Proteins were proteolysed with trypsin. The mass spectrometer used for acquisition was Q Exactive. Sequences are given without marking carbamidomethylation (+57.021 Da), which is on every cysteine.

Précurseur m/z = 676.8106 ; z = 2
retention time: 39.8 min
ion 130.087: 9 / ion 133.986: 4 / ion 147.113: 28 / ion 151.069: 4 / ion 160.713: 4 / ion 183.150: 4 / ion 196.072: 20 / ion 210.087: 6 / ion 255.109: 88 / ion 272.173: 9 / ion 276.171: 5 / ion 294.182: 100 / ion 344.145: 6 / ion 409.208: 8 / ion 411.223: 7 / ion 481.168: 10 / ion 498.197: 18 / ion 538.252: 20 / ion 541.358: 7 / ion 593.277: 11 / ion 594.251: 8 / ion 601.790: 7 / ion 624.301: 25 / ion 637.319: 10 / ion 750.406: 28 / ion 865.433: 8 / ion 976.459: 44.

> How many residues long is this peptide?
11 residues.

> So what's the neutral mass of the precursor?
Subtract 1.00728 from the m/z and multiply the result by 2: 1351.607 Da.

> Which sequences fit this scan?
NNMQDLVEDFK (prob. 99%)

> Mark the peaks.
130.087	y(1)-NH3
147.113	y(1)
276.171	y(2)-H2O
294.182	y(2)
344.145	int. VED
409.208	y(3)
538.252	y(4)
637.319	y(5)
750.406	y(6)
865.433	y(7)
976.459	y(8)-NH3

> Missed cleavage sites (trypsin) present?
No.

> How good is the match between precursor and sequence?
The error is -0.9 ppm, given a calculated m/z of 676.8112.

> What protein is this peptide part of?
Keratin, type II cytoskeletal 2 epidermal (Krt2, Q3TTY5), residues 276 to 286.